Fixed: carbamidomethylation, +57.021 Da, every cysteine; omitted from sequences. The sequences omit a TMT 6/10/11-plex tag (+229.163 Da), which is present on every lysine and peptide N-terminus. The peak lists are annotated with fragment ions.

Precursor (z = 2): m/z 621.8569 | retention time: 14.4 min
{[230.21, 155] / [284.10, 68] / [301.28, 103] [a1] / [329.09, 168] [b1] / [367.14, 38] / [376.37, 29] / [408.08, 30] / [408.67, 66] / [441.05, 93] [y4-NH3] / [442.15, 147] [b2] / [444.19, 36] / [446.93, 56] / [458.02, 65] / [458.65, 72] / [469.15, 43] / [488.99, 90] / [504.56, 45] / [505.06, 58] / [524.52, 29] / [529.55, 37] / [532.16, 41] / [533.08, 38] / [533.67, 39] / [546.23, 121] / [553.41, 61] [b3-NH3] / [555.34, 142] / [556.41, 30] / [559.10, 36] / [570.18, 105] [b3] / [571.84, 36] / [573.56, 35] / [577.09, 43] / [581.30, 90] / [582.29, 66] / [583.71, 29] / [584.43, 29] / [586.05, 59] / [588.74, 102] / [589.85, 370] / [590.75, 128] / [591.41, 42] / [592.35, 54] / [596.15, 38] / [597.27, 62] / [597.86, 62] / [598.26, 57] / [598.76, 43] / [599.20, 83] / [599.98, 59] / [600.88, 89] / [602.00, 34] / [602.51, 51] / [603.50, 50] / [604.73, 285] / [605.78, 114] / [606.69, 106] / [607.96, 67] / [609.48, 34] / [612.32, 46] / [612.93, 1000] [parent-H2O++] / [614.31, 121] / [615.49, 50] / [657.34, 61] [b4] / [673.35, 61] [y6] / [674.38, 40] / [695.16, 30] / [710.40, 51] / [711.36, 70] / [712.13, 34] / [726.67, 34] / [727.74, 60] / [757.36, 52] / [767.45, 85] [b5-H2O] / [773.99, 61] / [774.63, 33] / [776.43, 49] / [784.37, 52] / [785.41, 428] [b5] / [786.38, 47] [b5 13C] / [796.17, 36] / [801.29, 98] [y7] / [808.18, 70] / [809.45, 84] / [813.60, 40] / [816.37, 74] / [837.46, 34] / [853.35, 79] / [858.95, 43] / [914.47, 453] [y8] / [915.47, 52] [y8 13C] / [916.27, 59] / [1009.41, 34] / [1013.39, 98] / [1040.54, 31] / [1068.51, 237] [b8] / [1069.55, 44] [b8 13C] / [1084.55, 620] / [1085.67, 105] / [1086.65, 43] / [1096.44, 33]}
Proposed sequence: VLQSQPGER
Confidence: 98%
Formula: C50[13C]4H92N15[15N]O17 | Share of listed intensity explained: 35% | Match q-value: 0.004 | Species: Escherichia coli | Stretches of unproven order: P6-E8

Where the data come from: The sample was sourced from Escherichia coli. Conditions of this sample: strain: DH5-alpha; material: cell lysate digest; medium: LB broth. The protease used was trypsin. Precursors were fragmented using CID; instrument: Orbitrap Fusion. Low-resolution MS/MS; allow 0.5 m/z on fragment masses.